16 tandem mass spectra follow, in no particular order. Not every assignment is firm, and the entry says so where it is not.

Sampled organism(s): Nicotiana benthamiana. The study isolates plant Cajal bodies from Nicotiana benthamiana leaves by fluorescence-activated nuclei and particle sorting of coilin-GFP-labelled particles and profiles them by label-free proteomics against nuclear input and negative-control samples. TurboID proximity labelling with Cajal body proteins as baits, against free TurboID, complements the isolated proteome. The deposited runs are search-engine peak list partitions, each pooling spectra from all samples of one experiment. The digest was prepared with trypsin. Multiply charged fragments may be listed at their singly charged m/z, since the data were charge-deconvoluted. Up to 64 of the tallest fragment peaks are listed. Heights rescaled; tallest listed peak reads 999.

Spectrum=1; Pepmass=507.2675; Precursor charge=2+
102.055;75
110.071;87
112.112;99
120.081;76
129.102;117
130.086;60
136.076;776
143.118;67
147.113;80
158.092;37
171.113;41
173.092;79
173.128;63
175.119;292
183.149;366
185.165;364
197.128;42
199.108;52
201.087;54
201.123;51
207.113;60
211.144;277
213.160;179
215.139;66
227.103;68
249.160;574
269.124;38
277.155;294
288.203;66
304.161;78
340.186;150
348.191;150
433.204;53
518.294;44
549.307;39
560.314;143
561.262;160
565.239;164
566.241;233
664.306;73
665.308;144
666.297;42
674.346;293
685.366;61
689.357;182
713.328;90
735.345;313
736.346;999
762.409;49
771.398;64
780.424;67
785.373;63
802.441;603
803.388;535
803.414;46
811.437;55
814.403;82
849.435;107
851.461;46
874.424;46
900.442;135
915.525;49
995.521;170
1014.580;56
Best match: [Delta:H(2)C(2)]-LAELQEER (prob. 0.70) or other (prob. 0.30)
Ions assigned: 803.388 y6+; 183.149 a2+; 674.346 y5+; 175.119 y1+; 211.144 b2+; 561.262 y4+; 340.186 b3+; 112.112 a1+; 304.161 y2+; 102.055 immonium E; 785.373 y6-H2O+; 433.204 y3+; 874.424 y7+; 158.092 y1-NH3+

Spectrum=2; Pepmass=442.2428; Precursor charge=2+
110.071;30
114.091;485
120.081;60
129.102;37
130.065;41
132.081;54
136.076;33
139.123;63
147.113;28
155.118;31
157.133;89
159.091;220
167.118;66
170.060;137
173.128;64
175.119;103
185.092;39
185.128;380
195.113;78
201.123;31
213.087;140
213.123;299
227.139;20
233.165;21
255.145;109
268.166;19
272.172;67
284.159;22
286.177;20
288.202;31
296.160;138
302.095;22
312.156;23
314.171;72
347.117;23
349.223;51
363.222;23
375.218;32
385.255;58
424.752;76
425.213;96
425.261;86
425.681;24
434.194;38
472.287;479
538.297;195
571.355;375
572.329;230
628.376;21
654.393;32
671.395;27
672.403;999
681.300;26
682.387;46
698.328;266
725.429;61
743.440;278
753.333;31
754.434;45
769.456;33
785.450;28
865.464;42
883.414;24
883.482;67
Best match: unassigned

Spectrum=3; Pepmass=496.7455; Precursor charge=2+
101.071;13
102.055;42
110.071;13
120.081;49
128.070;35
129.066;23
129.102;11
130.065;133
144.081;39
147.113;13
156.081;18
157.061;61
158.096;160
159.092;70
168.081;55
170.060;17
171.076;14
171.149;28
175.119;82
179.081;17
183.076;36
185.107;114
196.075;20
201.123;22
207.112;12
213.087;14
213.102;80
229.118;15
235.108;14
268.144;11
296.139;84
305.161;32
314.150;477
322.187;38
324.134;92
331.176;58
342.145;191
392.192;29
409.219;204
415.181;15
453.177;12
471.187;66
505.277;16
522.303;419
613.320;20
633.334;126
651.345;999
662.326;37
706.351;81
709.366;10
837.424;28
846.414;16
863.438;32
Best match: [Delta:H(2)C(2)]-EWELSFR (prob. 0.75) or other (prob. 0.25)
Ions assigned: 651.345 y5+; 314.150 a2+; 522.303 y4+; 409.219 y3+; 342.145 b2+; 633.334 y5-H2O+; 324.134 b2-H2O+; 175.119 y1+; 159.092 immonium W; 471.187 b3+; 120.081 immonium F; 102.055 immonium E; 322.187 y2+; 128.070 a1+; 305.161 y2-NH3+; 392.192 y3-NH3+; 837.424 y6+; 201.123 int. LS; 505.277 y4-NH3+; 235.108 int. SF; 453.177 b3-H2O+; 207.112 int. SF-CO

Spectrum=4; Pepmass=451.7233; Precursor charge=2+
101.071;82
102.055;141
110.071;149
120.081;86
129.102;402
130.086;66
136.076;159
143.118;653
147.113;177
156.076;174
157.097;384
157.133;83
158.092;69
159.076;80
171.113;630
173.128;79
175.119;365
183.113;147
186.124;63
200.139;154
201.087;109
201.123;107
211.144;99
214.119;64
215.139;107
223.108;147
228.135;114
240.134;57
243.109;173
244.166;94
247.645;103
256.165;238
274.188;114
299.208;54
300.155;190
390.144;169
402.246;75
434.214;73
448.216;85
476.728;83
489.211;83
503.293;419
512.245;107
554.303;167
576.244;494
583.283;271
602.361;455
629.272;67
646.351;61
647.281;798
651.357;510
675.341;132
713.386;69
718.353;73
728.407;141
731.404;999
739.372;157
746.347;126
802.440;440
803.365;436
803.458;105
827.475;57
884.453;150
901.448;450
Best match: VGVASVM[Oxidation]SH (prob. 0.99)
Ions assigned: 647.281 y6+; 576.244 y5+; 803.365 y8+; 129.102 a2+; 157.097 b2+; 583.283 y6-CH4SO+; 256.165 b3+; 156.076 y1+; 243.109 y2+; 390.144 y3+; 739.372 y8-CH4SO+; 110.071 immonium H; 746.347 y7+; 228.135 int. GVA; 512.245 y5-CH4SO+; 489.211 y4+; 629.272 y6-H2O+

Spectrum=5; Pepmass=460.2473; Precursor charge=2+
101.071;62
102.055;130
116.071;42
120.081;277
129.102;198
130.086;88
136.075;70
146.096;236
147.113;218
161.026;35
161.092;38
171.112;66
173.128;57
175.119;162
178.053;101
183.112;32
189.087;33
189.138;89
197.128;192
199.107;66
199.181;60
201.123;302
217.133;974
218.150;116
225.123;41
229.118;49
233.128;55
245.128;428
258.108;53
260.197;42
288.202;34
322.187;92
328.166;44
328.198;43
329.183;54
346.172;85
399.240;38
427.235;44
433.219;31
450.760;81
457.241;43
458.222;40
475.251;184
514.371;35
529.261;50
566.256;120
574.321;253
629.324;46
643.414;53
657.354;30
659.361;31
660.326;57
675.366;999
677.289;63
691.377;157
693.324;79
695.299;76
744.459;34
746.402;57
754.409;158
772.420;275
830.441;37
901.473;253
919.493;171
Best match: [Delta:H(2)C(2)]-FATVEQAK (prob. 0.65) or other (prob. 0.35)
Ions assigned: 675.366 y6+; 217.133 a2+; 245.128 b2+; 201.123 y2-NH3+; 120.081 immonium F; 574.321 y5+; 146.096 a1+; 147.113 y1+; 129.102 y1-H2O+; 475.251 y4+; 919.493 prec+; 102.055 immonium E; 218.150 y2+; 130.086 y1-NH3+; 346.172 b3+; 101.071 immonium Q; 746.402 y7+; 329.183 y3-NH3+; 258.108 int. EQ; 229.118 int. VE; 328.166 b3-H2O+; 427.235 b4-H2O+; 328.198 y3-H2O+; 457.241 y4-H2O+; 458.222 y4-NH3+; 657.354 y6-H2O+

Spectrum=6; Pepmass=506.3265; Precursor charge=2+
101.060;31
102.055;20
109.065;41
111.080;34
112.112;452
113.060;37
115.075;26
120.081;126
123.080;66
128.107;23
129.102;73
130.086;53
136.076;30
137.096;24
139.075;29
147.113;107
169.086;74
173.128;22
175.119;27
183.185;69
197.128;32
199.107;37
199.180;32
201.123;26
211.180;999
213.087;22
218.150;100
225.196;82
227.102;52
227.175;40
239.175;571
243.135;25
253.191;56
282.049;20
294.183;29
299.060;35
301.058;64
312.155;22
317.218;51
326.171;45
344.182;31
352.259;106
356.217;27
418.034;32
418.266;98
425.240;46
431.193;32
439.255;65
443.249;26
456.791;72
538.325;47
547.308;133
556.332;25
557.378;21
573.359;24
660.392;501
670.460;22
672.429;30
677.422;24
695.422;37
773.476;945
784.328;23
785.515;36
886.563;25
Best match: [Delta:H(2)C(2)]-VLILETVAK (prob. 0.80) or other (prob. 0.20)
Ions assigned: 211.180 a2+; 773.476 y7+; 239.175 b2+; 660.392 y6+; 547.308 y5+; 147.113 y1+; 352.259 b3+; 218.150 y2+; 418.266 y4+; 129.102 y1-H2O+; 130.086 y1-NH3+; 317.218 y3+; 326.171 int. LET-H2O; 227.175 int. LI; 199.180 int. LI-CO; 344.182 int. LET; 356.217 int. ILE; 201.123 y2-NH3+; 443.249 int. LETV; 243.135 int. LE; 886.563 y8+; 677.422 b6-H2O+; 102.055 immonium E

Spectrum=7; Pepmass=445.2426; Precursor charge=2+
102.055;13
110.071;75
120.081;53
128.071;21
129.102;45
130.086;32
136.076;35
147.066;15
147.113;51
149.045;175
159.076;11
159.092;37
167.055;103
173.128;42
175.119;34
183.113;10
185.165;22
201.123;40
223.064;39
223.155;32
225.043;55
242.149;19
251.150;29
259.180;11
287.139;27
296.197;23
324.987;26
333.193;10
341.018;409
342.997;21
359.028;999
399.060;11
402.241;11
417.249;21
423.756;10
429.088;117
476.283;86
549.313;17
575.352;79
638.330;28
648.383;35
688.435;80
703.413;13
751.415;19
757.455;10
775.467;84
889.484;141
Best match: HLFGTWK with an M+1 precursor (prob. 0.65) or other (prob. 0.35)
Ions assigned: 110.071 immonium H; 120.081 immonium F; 147.113 y1+; 129.102 y1-H2O+; 159.092 immonium W; 130.086 y1-NH3+; 223.155 a2+; 251.150 b2+; 638.330 y5+; 751.415 y6+; 333.193 y2+

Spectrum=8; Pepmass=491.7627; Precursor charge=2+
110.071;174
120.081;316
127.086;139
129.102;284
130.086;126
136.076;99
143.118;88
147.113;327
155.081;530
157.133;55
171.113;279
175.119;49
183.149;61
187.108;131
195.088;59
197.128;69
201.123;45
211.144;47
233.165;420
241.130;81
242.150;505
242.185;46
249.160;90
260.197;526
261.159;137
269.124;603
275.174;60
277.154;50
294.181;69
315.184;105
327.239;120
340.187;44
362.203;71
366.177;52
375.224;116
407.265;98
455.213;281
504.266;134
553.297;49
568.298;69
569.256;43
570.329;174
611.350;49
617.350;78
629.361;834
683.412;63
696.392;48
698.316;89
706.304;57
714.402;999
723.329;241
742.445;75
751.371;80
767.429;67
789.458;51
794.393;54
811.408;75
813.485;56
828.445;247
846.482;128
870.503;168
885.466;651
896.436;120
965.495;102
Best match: PGNPIEDLK (prob. 0.99)
Ions assigned: 714.402 y6+; 885.466 y8+; 269.124 b3+; 155.081 b2+; 260.197 y2+; 147.113 y1+; 129.102 y1-H2O+; 455.213 int. PIED; 828.445 y7+; 723.329 b7+; 127.086 a2+; 504.266 y4+; 130.086 y1-NH3+; 375.224 y3+; 241.130 a3+; 617.350 y5+; 568.298 int. PIEDL; 183.149 int. PI-CO; 706.304 b7-NH3+; 366.177 b4+; 696.392 y6-H2O+; 211.144 int. PI; 242.185 y2-H2O+; 340.187 int. PIE

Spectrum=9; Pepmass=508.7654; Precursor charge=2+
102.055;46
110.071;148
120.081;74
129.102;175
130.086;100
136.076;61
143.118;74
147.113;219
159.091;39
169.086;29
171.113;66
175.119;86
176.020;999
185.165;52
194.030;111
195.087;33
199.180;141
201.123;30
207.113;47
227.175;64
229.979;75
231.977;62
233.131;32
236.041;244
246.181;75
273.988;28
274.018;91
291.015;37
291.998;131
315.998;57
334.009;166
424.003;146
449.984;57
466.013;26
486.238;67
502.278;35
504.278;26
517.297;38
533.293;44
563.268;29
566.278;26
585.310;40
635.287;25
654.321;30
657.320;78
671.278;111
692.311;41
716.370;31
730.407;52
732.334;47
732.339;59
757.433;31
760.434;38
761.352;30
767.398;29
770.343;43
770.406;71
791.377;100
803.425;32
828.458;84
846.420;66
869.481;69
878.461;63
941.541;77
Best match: HGEAFEVVK with an M+1 precursor (prob. 0.99)
Ions assigned: 147.113 y1+; 129.102 y1-H2O+; 110.071 immonium H; 671.278 b6+; 130.086 y1-NH3+; 246.181 y2+; 120.081 immonium F; 878.461 y8+; 102.055 immonium E; 770.343 b7+; 195.087 b2+; 803.425 y7-H2O+

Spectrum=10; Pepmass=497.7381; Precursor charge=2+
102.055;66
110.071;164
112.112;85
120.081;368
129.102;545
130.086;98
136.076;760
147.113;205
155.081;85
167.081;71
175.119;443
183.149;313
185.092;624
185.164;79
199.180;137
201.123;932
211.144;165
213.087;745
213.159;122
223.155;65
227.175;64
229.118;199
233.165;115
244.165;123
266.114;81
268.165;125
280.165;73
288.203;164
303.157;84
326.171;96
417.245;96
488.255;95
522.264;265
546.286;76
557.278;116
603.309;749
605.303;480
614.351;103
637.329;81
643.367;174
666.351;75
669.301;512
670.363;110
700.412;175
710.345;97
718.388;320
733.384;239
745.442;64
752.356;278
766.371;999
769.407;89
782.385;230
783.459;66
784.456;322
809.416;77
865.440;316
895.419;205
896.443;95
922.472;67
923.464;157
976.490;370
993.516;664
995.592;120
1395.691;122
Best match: [Delta:H(2)C(2)]-DAIM[Oxidation]AEFR (prob. 0.75) or other (prob. 0.25)
Ions assigned: 213.087 b2+; 185.092 a2+; 669.301 y5+; 605.303 y5-CH4SO+; 175.119 y1+; 120.081 immonium F; 718.388 y6-CH4SO+; 522.264 y4+; 782.385 y6+; 326.171 b3+; 102.055 immonium E

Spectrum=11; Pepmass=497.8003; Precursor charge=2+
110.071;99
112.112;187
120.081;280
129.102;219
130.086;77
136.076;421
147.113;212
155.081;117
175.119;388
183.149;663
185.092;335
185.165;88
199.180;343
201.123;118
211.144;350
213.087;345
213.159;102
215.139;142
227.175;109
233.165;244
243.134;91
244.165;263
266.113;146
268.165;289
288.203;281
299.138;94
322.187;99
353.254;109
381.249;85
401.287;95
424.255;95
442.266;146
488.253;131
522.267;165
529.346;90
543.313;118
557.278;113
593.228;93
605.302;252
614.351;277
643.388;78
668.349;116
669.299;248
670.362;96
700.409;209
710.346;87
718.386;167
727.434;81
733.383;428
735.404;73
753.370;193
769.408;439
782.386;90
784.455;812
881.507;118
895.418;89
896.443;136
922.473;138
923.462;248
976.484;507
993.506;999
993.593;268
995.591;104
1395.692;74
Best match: [Delta:H(2)C(2)]-LAGLATPTPK (prob. 0.55) or other (prob. 0.45)
Ions assigned: 784.455 y8+; 183.149 a2+; 211.144 b2+; 268.165 b3+; 614.351 y6+; 244.165 y2+; 129.102 y1-H2O+; 147.113 y1+; 112.112 a1+; 442.266 y4+; 543.313 y5+; 353.254 a4+; 424.255 y4-H2O+; 381.249 b4+; 727.434 y7+; 130.086 y1-NH3+

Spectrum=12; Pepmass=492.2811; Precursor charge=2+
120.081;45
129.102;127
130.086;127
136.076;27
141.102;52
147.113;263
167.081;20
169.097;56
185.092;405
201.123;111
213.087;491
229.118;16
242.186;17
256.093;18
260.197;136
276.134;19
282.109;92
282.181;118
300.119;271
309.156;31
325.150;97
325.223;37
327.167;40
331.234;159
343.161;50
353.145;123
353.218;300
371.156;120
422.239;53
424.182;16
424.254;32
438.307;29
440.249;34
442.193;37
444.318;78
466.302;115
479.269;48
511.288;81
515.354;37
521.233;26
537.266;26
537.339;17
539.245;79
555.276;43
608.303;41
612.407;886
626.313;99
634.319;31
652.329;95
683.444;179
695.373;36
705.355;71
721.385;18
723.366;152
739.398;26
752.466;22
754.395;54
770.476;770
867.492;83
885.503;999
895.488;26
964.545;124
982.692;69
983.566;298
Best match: QIC[Carbamidomethyl]HIALK with an M+1 precursor (prob. 0.60) or QLHC[Carbamidomethyl]LALK with an M+1 precursor (prob. 0.15) or other (prob. 0.25)
Ions assigned, taking the likeliest candidate: 147.113 y1+; 331.234 y3+; 723.366 b6+; 260.197 y2+; 129.102 y1-H2O+; 130.086 y1-NH3+; 652.329 b5+; 444.318 y4+; 705.355 b6-H2O+; 634.319 b5-H2O+; 521.233 b4-H2O+; 242.186 y2-H2O+

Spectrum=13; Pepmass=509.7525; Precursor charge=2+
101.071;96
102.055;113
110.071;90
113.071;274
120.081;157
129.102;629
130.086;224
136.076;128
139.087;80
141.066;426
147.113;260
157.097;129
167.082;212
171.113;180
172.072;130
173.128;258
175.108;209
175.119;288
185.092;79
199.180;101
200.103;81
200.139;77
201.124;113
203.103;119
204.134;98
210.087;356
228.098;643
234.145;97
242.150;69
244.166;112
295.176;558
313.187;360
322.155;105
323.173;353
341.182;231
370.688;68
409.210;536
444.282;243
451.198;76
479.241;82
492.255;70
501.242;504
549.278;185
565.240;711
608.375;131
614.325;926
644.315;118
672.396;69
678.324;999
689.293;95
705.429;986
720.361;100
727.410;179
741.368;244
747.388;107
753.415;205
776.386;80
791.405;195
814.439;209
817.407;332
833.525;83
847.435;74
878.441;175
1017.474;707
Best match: [Delta:H(2)C(2)]-GGSIINEM[Oxidation]R (prob. 0.90)
Ions assigned: 678.324 y5+; 614.325 y5-CH4SO+; 565.240 y4+; 228.098 b3+; 501.242 prec-NH3++; 141.066 b2+; 313.187 a4+; 210.087 b3-H2O+; 323.173 b4-H2O+; 175.119 y1+; 113.071 a2+; 341.182 b4+; 814.439 y7-CH4SO+; 791.405 y6+; 727.410 y6-CH4SO+; 878.441 y7+; 102.055 immonium E; 322.155 y2+; 200.103 a3+; 451.198 y3+

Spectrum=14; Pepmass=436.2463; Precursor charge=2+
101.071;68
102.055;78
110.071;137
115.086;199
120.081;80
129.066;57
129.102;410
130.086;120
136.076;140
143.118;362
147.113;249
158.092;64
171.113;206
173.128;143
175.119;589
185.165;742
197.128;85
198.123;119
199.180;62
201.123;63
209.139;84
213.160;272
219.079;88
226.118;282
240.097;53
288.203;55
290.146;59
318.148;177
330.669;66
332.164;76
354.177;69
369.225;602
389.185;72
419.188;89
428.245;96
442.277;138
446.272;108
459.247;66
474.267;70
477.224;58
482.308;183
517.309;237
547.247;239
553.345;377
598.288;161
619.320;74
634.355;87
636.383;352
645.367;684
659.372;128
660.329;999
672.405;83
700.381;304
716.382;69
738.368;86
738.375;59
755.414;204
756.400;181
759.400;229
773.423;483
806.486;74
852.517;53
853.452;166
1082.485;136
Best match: AVM[Oxidation]ALPPR with an M+1 precursor (prob. 0.90)
Ions assigned: 369.225 y3+; 175.119 y1+; 553.345 y5+; 143.118 a2+; 636.383 y6-CH4SO+; 700.381 y6+; 171.113 b2+; 482.308 y4+; 318.148 b3+; 332.164 int. M[Oxidation]AL; 389.185 b4+; 158.092 y1-NH3+

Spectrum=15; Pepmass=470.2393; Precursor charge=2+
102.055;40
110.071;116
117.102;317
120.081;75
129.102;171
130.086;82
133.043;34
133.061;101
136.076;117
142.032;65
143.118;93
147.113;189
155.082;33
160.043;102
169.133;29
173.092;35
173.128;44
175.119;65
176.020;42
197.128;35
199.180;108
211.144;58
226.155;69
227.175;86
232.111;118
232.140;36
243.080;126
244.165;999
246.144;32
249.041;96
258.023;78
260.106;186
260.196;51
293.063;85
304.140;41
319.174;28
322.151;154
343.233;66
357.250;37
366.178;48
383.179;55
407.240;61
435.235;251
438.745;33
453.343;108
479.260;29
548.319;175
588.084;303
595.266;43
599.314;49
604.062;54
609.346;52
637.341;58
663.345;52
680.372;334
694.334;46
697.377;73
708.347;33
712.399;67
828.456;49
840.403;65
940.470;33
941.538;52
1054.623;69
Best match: VC[Carbamidomethyl]PSHILN (prob. 0.95)
Ions assigned: 680.372 y6+; 260.106 b2+; 232.111 a2+; 110.071 immonium H; 133.061 y1+; 840.403 y7+; 663.345 y6-NH3+; 694.334 b6+; 133.043 immonium C(cam); 246.144 y2+; 479.260 y4-NH3+

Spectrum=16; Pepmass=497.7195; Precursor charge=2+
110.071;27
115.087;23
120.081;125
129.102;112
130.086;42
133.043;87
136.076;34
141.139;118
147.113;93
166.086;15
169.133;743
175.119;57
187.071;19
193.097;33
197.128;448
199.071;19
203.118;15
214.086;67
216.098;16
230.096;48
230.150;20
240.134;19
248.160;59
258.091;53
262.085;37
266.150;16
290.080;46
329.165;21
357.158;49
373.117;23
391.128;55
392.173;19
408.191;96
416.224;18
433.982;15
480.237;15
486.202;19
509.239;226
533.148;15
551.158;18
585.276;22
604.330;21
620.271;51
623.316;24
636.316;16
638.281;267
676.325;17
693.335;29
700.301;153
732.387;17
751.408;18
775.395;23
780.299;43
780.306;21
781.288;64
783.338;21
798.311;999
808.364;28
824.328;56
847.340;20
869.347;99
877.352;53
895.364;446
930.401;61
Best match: [Delta:H(2)C(2)]-VAC[Carbamidomethyl]ETC[Carbamidomethyl]TK (prob. 0.35) or other (prob. 0.65)
Ions assigned: 798.311 y6+; 169.133 a2+; 197.128 b2+; 638.281 y5+; 509.239 y4+; 129.102 y1-H2O+; 869.347 y7+; 408.191 y3+; 147.113 y1+; 133.043 immonium C(cam); 781.288 y6-NH3+; 248.160 y2+; 391.128 int. C[Carbamidomethyl]ET; 620.271 y5-H2O+; 357.158 b3+; 290.080 int. C[Carbamidomethyl]E; 780.299 y6-H2O+; 130.086 y1-NH3+; 262.085 int. TC[Carbamidomethyl]; 373.117 int. C[Carbamidomethyl]ET-H2O; 329.165 a3+; 230.150 y2-H2O+; 486.202 b4+; 551.158 int. C[Carbamidomethyl]ETC[Carbamidomethyl]